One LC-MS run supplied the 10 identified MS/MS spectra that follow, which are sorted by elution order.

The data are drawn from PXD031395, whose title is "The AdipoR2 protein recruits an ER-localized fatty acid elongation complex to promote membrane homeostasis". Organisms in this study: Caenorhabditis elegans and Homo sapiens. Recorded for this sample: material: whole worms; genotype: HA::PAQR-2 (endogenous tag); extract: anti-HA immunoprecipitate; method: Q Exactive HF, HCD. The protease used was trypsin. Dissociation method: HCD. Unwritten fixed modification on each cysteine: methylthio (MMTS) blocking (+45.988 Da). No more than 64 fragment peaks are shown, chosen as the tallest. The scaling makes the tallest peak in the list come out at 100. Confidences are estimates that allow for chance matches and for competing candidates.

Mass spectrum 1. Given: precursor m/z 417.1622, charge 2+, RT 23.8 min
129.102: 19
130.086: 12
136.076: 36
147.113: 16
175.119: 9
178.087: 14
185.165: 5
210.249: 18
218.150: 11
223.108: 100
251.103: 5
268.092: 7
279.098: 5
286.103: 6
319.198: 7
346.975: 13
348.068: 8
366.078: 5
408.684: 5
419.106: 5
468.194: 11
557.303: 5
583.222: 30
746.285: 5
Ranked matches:
1. SYDCTAK	secure
Modifications: only the fixed ones
Bond coverage: 6 of 6
Residues the ladder does not order: none
Labelled peaks: {"a2": 223.11, "imm. Y": 136.08, "y5": 583.22, "y1-H2O": 129.10, "y1": 147.11, "y1-NH3": 130.09, "y4": 468.19, "y2": 218.15, "int(DCT-H2O)": 348.07, "y3": 319.20, "y6": 746.29, "b2": 251.10, "int(YD)": 279.10, "int(DCT)": 366.08}

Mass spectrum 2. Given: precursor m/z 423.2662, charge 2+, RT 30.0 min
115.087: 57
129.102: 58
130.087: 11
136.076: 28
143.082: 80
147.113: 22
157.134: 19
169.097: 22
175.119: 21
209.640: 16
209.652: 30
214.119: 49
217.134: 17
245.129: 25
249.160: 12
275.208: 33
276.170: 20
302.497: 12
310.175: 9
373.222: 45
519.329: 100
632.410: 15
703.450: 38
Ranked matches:
1. AAALPFKK	secure
Modifications: none
Bond coverage: 5 of 7
Organism: Caenorhabditis elegans
Residues the ladder does not order: P5-F6
Labelled peaks: {"y4": 519.33, "b2": 143.08, "y1-H2O": 129.10, "a2": 115.09, "b3": 214.12, "int(PFK)": 373.22, "y6": 703.45, "y2": 275.21, "int(PF)": 245.13, "y1": 147.11, "int(FK)": 276.17, "int(PF-CO)": 217.13, "y5": 632.41, "y1-NH3": 130.09}

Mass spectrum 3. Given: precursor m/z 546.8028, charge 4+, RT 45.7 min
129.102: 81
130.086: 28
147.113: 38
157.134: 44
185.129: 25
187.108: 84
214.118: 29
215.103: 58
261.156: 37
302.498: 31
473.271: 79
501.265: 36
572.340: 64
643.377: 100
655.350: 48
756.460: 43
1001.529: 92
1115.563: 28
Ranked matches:
1. KTTAAVALVDVNPEDKSALNK	probable
Modifications: none
Bond coverage: 8 of 20
Organism: Caenorhabditis elegans
Residues the ladder does not order: K1-A5, V9-V11, P13-L19
Labelled peaks: {"b7": 643.38, "y9": 1001.53, "int(VD-CO)": 187.11, "y1-H2O": 129.10, "b5": 473.27, "b6": 572.34, "int(VD)": 215.10, "int(AL-CO)": 157.13, "b8": 756.46, "y1": 147.11, "y2": 261.16, "y9²⁺": 501.27, "int(VN)": 214.12, "y10": 1115.56, "y1-NH3": 130.09, "int(AL)": 185.13}

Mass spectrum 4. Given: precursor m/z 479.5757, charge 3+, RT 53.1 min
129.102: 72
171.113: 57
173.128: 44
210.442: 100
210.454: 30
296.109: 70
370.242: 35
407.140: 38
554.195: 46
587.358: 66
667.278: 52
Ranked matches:
1. KVAALSAELEECK	probable
Modifications: only the fixed ones
Bond coverage: 4 of 12
Organism: Caenorhabditis elegans
Residues the ladder does not order: K1-A4, L5-E8, C12-K13
Labelled peaks: {"y1-H2O": 129.10, "y2": 296.11, "y5": 667.28, "y4": 554.20, "y3-H2O": 407.14, "b4": 370.24}

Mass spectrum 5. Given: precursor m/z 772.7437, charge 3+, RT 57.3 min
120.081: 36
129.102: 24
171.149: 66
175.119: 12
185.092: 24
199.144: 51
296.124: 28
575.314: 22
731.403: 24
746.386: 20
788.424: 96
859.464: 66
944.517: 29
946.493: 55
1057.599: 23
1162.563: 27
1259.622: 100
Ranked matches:
1. VVLDKQNFLPSESAGGVELSAR	probable
Modifications: none
Bond coverage: 10 of 21
Organism: Caenorhabditis elegans
Residues the ladder does not order: L3-F8, S11-E12, G16-V17, E18-A21
Labelled peaks: {"y13": 1259.62, "y8": 788.42, "y9": 859.46, "a2": 171.15, "y10": 946.49, "b2": 199.14, "imm. F": 120.08, "b8": 944.52, "y12": 1162.56, "int(PS)": 185.09, "y7": 731.40, "b9": 1057.60, "y5": 575.31, "y1": 175.12}

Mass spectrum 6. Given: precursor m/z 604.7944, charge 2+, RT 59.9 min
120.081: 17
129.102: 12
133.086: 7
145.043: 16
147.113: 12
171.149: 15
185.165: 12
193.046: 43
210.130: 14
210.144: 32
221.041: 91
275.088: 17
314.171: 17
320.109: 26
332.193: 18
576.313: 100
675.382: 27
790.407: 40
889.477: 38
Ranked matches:
1. CAVVDVPFGGAK	secure
Modifications: only the fixed ones
Bond coverage: 7 of 11
Residues the ladder does not order: C1-A2, P7-F8, G9-A11
Labelled peaks: {"y6": 576.31, "b2": 221.04, "a2": 193.05, "y8": 790.41, "y9": 889.48, "y7": 675.38, "b3": 320.11, "y4": 332.19, "imm. F": 120.08, "int(VVD)": 314.17, "y1-H2O": 129.10, "y1": 147.11}

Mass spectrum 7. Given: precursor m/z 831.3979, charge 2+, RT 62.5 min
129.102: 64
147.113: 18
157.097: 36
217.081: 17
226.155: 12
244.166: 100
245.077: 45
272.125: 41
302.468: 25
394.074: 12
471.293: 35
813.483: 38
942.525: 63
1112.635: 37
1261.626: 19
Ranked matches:
1. GVDECGIESGVVGGIPK	secure
Modifications: only the fixed ones
Bond coverage: 9 of 16
Organism: Caenorhabditis elegans
Residues the ladder does not order: G1-V2, G6-I7, S9-V12, G13-I15
Labelled peaks: {"y2": 244.17, "a2": 129.10, "y10": 942.53, "int(DE)": 245.08, "b3": 272.13, "y9": 813.48, "y12": 1112.64, "b2": 157.10, "y5": 471.29, "y13": 1261.63, "y1": 147.11, "int(ES)": 217.08, "y2-H2O": 226.16, "int(DEC)": 394.07}

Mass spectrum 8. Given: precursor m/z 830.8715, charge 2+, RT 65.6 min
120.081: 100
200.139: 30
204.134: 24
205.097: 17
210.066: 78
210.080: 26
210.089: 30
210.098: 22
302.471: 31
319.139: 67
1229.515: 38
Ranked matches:
1. FGNITSCEVMTVEGK	probable
Modifications: only the fixed ones
Bond coverage: 4 of 14
Residues the ladder does not order: F1-G2, I4-T11, V12-E13, G14-K15
Labelled peaks: {"imm. F": 120.08, "b3": 319.14, "b11": 1229.52, "y2": 204.13, "b2": 205.10}

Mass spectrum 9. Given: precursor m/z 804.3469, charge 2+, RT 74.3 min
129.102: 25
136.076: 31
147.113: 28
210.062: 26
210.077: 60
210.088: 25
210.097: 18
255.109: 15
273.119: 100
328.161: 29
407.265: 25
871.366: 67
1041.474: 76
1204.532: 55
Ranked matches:
1. ASNMYGIGCEEFLK	probable
Modifications: only the fixed ones
Bond coverage: 6 of 13
Organism: Caenorhabditis elegans
Residues the ladder does not order: A1-N3, G6-I7, G8-E11, F12-L13
Labelled peaks: {"b3": 273.12, "y9": 1041.47, "y7": 871.37, "y10": 1204.53, "imm. Y": 136.08, "y1": 147.11, "y3": 407.27, "y1-H2O": 129.10, "b3-H2O": 255.11}

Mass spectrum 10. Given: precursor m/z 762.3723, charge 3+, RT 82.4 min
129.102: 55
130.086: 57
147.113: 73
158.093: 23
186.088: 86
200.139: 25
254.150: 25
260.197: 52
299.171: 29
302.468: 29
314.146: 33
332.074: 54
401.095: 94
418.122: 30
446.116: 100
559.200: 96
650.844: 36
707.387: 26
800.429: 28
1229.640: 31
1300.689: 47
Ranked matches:
1. (pyro)-QCANLQNAIADAEQRGELALK	probable
Modifications: cyclisation to pyroglutamate on the N-terminus
Bond coverage: 8 of 20
Organism: Homo sapiens
Residues the ladder does not order: Q1-A3, Q6-A8, D11-A19
Labelled peaks: {"b4": 446.12, "b5": 559.20, "int(AN)": 186.09, "y1": 147.11, "y1-NH3": 130.09, "y1-H2O": 129.10, "b3": 332.07, "y2": 260.20, "y12": 1300.69, "y12²⁺": 650.84, "int(QNA)": 314.15, "y11": 1229.64, "a4": 418.12, "int(ANL)": 299.17, "y13²⁺": 707.39, "int(AN-CO)": 158.09}